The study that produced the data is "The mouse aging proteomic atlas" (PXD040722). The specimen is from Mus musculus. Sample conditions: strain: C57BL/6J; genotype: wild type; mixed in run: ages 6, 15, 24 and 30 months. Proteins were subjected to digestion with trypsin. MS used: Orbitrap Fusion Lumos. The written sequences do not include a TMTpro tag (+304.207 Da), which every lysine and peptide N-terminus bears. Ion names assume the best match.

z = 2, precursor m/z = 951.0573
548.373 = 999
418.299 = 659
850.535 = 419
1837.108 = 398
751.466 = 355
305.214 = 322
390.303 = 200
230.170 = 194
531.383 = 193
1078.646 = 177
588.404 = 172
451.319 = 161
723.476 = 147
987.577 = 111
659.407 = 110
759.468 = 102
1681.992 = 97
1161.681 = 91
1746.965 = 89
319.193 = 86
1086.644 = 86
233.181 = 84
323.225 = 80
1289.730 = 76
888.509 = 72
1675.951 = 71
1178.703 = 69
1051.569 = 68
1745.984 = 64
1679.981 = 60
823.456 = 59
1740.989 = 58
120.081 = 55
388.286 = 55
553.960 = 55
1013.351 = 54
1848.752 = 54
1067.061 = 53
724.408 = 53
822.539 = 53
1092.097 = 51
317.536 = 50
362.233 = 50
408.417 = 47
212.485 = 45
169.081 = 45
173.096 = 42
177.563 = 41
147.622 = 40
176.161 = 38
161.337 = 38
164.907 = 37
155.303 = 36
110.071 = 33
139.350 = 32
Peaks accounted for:
451.319	y1 +K
548.373	y2 +P
1051.569	y6
418.299	b1 +I
531.383	b2 +L
588.404	b3 +G
751.466	b4 +Y
850.535	b5 +V
1078.646	b7 +VE
659.407	y3-NH3
759.468	y4-CH4SO
888.509	y5-CH4SO
987.577	y6-CH4SO
1086.644	y7-CH4SO
1161.681	b8-CH4SO
390.303	a1
723.476	a4
822.539	a5
305.214	tag ion
Putative IDs:
1) ILGYVVEM[Oxidation]QPK 99%
Mods: oxidation on M8
Elemental formula: C75[13C]14H147N15[15N]4O23S
Calculated mass: 1900.0989 Da
Mass error: +0.6 ppm
Matched intensity: 64%
Cleavages seen: 8 of 10
Protein's organism: Mus musculus
Neutral mass: 1900.100 Da